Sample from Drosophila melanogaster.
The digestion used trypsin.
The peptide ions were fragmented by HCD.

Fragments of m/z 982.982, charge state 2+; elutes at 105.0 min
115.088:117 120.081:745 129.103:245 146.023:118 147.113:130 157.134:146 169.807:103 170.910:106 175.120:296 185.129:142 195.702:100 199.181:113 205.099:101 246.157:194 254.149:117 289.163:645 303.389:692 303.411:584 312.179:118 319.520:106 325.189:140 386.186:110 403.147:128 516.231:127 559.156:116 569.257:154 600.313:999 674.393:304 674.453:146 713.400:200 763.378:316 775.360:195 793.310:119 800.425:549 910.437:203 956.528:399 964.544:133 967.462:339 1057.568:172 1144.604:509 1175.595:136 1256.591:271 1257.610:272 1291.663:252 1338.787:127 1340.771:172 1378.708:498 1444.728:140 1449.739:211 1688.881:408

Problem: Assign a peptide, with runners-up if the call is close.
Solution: LASDEASFSTGVSLPVDGGR (confident)

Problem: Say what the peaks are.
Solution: 120.081 is imm(F); 157.134 is a2; 175.120 is y1; 185.129 is b2; 254.149 is b3-H2O; 289.163 is y3; 403.147 is internal ASDE; 516.231 is b5; 569.257 is b6-H2O; 600.313 is y6; 713.400 is y7; 800.425 is y8; 956.528 is y10; 1057.568 is y11; 1144.604 is y12; 1291.663 is y13; 1378.708 is y14; 1449.739 is y15